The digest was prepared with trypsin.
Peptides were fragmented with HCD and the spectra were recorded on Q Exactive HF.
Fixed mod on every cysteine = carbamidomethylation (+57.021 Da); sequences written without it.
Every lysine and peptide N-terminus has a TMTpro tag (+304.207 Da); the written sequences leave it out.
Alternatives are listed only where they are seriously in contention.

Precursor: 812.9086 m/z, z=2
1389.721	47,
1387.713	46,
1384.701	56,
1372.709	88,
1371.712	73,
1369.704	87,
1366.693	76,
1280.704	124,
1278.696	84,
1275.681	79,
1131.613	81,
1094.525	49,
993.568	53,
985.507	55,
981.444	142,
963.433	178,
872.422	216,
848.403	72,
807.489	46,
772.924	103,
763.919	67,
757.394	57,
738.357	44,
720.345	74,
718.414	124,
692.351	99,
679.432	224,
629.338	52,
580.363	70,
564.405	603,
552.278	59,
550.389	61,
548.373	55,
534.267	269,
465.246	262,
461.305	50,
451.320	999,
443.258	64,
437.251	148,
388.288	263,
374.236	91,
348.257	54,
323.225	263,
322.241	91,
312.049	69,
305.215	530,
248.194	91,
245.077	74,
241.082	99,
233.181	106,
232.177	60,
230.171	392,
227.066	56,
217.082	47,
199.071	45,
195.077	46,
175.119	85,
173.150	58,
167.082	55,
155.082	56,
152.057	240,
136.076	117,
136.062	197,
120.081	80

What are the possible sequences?
CS(+79.97)WQDLK
How sure: 99%

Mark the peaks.
305.215 is tag ion, 437.251 is a1, 451.320 is y1, 465.246 is b1, 534.267 is b2-H3PO4, 564.405 is y2, 679.432 is y3, 720.345 is b3-H3PO4, 763.919 is precursor-H3PO4++, 807.489 is y4, 848.403 is b4-H3PO4, 963.433 is b5-H3PO4, 993.568 is y5

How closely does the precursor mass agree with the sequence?
m/z calculated: 812.9061. Resulting error: +3.0 ppm.

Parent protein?
Serine/arginine-rich splicing factor 4 (Srsf4, Q8VE97), residues 115 to 121; number of other genes with the same peptide: 1.

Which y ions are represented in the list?
y1, y2, y3, y4 and y5.

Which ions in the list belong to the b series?
b1.